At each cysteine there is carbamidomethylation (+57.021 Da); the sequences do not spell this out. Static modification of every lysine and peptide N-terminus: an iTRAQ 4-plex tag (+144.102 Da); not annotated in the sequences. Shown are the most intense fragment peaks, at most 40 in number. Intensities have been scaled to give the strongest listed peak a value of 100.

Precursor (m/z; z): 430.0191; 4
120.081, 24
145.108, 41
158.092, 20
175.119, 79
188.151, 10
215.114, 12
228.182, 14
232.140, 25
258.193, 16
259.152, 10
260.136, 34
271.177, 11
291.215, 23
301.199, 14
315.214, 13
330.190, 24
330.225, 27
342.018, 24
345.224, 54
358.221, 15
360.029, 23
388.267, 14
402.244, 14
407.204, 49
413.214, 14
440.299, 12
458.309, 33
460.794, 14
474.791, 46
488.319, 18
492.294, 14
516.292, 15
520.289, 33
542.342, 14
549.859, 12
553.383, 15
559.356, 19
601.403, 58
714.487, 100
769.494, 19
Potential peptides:
  DFIVGKPLTILGR (prob. 0.99)
Precursor error: -4.0 ppm | Explained intensity: 55% | Bonds covered: 10 of 12 | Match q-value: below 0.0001 | Taxon: Mus musculus | Observed mass: 1716.047 Da | Order not fixed by the main ion series: G5-K6, P7-L8
Annotation:
175.12 y1 +R
232.14 y2 +G
345.22 y3 +L
458.31 y4 +I
559.36 y5 +T
769.49 y7 +PL
549.86 y9²⁺ +GK
260.14 b1 +D
407.20 b2 +F
520.29 b3 +I
474.79 b6²⁺ +VGK
158.09 y1-NH3
215.11 y2-NH3
440.30 y4-H2O
271.18 y5-H2O²⁺
492.29 a3
330.23 internal GK
120.08 imm. F
145.11 cleaved tag

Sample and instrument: Sample species: Mus musculus. Conditions of this sample: material: sperm; itraq mix: Cmtm4 knockout and wild type. Protein digestion was performed with trypsin. Mass spectrometer: Q Exactive.